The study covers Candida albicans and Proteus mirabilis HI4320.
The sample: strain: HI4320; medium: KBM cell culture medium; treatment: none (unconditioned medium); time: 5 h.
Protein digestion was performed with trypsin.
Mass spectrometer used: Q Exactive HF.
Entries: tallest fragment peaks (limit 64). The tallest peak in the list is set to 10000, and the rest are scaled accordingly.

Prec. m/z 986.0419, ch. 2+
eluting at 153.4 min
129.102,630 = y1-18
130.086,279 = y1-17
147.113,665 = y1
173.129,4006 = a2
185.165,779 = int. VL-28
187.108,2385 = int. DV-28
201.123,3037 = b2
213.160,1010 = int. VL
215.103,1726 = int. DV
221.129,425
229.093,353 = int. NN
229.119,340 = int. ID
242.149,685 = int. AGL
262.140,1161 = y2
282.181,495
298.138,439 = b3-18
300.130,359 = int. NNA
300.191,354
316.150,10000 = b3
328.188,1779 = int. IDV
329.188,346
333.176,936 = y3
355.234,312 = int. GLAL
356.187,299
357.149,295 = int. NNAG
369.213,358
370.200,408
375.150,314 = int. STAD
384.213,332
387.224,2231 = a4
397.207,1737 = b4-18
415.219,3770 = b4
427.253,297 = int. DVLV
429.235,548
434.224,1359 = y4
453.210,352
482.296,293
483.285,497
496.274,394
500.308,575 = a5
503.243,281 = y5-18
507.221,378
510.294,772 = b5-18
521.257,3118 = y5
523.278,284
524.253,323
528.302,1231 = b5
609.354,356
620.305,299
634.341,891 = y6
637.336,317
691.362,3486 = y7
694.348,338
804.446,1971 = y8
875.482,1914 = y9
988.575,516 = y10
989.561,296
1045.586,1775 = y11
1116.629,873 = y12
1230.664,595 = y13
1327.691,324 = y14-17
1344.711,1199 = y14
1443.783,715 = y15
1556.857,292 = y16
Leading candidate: SIDVLVNNAGLALGLSTADK
How sure: 99%
Modifications: none
Elemental formula: C85H147N23O30
Monoisotopic mass: 1970.0684 Da
Backbone bonds with an ion: 18 of 19
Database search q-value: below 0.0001
Source protein: NADP-dependent L-serine/L-allo-threonine dehydrogenase (ydfG, B4EVX9)
Species: Proteus mirabilis
Precursor neutral mass: 1970.069 Da